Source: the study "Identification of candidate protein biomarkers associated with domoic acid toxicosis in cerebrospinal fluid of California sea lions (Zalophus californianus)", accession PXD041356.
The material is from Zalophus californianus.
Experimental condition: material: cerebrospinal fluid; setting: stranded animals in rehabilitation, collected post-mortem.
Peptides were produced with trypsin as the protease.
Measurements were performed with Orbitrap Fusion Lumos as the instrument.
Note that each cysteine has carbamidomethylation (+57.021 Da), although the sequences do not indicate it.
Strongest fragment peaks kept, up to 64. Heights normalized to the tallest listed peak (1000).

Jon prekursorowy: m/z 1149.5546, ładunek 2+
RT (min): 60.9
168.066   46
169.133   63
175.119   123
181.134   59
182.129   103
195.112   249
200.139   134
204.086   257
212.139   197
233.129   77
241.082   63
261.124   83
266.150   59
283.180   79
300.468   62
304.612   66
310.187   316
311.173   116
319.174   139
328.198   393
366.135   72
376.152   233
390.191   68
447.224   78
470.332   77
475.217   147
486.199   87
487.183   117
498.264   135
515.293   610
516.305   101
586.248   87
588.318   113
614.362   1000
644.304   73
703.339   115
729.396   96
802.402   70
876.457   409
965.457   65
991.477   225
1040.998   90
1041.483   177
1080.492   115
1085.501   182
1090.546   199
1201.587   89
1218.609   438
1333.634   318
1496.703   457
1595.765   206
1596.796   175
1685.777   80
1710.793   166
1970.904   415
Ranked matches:
1. KAQPYDVYDQVDFDVPVGSR (99%)
Mods: none
Chemical formula: C103H152N26O34
Theoretical neutral mass: 2297.0964 Da
Explained intensity: 77%
Bonds covered: 16 of 19
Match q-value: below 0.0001
Protein's organism: Zalophus californianus
Order taken from the database: P4-Y5, P16-V17, G18-S19
Fragment matches: 175.119 = y1, 182.129 = b2-18, 200.139 = b2, 233.129 = internal-PY-28, 261.124 = internal-PY, 310.187 = b3-18, 311.173 = b3-17, 319.174 = y3, 328.198 = b3, 376.152 = internal-PYD, 475.217 = internal-PYDV, 498.264 = y5-17, 515.293 = y5, 588.318 = b5, 614.362 = y6, 703.339 = b6, 729.396 = y7, 802.402 = b7, 876.457 = y8, 965.457 = b8, 991.477 = y9, 1040.998 = y18-18^2, 1041.483 = y18-17^2, 1080.492 = b9, 1085.501 = y19^2, 1090.546 = y10, 1201.587 = y11-17, 1218.609 = y11, 1333.634 = y12, 1496.703 = y13, 1595.765 = y14, 1710.793 = y15, 1970.904 = y17